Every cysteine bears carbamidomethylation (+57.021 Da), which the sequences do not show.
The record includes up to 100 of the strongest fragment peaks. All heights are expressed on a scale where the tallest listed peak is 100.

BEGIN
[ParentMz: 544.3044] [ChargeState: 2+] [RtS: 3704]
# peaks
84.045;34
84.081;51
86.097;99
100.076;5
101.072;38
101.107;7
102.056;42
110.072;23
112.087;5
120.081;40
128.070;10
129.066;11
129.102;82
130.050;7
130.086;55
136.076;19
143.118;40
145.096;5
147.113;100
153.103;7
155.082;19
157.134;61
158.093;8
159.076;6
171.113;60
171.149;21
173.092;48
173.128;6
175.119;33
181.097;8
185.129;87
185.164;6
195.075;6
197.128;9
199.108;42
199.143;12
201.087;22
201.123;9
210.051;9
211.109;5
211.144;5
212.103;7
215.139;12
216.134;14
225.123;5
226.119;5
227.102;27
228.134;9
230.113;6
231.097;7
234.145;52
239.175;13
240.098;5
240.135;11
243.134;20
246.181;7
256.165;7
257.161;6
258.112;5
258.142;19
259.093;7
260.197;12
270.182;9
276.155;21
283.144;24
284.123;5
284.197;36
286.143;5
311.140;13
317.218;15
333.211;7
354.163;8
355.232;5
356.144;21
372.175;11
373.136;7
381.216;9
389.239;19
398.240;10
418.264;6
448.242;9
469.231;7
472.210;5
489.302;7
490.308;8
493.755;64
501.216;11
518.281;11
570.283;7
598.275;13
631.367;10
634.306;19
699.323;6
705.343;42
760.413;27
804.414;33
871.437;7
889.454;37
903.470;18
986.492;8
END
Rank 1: ALVVAGEDSVK
Est. probability: 0.99
Mods: none
Formula: C47H82N12O17
Theoretical neutral mass: 1086.5921 Da
Precursor error: +2.0 ppm
Intensity explained: 41%
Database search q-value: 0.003
Source protein: 3-ketoacyl-CoA thiolase, mitochondrial (acaa-2, O45552)
Location: 257-267
Protein's organism: Caenorhabditis elegans
Observed mass: 1086.594 Da
Peptide ends: one end was not made by the enzyme
Order taken from the database: A1-L2, G6-E7
Ion assignments: 147.11 -> y1 +K, 246.18 -> y2 +V, 333.21 -> y3 +S, 448.24 -> y4 +D, 634.31 -> y6 +GE, 705.34 -> y7 +A, 804.41 -> y8 +V, 903.47 -> y9 +V, 185.13 -> b2 +AL, 284.20 -> b3 +V, 129.10 -> y1-H2O, 130.09 -> y1-NH3, 157.13 -> a2, 228.13 -> internal VAG, 270.18 -> internal VVA, 373.14 -> internal AGED, 84.05 -> E-H2O immonium, 84.08 -> K-NH3 immonium, 86.10 -> L/I immonium, 101.11 -> K immonium, 102.06 -> E immonium

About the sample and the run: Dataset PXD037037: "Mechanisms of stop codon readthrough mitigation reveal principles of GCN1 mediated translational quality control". The study covers Caenorhabditis elegans and Homo sapiens. Protein digestion was performed with trypsin. Setup: Q Exactive HF, HCD.